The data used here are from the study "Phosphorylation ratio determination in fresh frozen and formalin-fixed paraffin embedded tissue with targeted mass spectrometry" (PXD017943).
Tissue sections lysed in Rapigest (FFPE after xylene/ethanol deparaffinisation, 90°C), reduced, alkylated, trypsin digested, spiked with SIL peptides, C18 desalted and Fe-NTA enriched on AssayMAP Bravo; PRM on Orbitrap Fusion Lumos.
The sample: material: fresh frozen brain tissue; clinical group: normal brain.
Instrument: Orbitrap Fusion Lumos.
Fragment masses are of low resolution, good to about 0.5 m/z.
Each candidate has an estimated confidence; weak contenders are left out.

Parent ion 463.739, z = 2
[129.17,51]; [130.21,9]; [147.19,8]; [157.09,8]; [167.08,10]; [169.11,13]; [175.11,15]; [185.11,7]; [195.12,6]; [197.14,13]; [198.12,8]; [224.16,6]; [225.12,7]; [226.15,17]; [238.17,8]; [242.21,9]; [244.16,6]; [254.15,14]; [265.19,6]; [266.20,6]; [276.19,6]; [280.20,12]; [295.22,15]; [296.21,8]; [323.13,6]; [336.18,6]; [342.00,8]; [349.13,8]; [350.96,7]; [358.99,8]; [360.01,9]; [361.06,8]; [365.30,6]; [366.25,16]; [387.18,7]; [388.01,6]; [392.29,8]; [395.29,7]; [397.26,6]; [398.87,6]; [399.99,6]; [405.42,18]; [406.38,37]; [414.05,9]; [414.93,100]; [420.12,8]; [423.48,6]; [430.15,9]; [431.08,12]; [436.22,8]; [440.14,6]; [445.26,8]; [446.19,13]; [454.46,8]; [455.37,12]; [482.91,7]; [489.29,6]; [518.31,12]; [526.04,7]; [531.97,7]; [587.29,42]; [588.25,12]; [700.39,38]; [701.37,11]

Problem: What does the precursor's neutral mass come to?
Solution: Neutral mass = 2 × (m/z − 1.00728) = 925.463 Da.

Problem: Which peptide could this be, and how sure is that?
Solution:
1. KIS(+79.97)ITER (0.99)

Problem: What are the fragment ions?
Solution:
p-H3PO4^2	414.93
y5-H3PO4	587.29
y6-H3PO4	700.39
y3	405.42
y1	175.11
y5-H3PO4 M+1	588.25
y4	518.31
y6-H3PO4 M+1	701.37
b2	242.21
y1-H2O	157.09
b3-NH3	392.29
y3-H2O	387.18
b2-NH3	225.12
b2-H2O	224.16

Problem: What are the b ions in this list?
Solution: b2.

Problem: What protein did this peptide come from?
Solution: KN motif and ankyrin repeat domain-containing protein 2 (KANK2, Q63ZY3), residues 404 to 410.

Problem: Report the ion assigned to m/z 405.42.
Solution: For m/z 405.42, the assignment is y3: the last 3 residues (TER), charge 1+.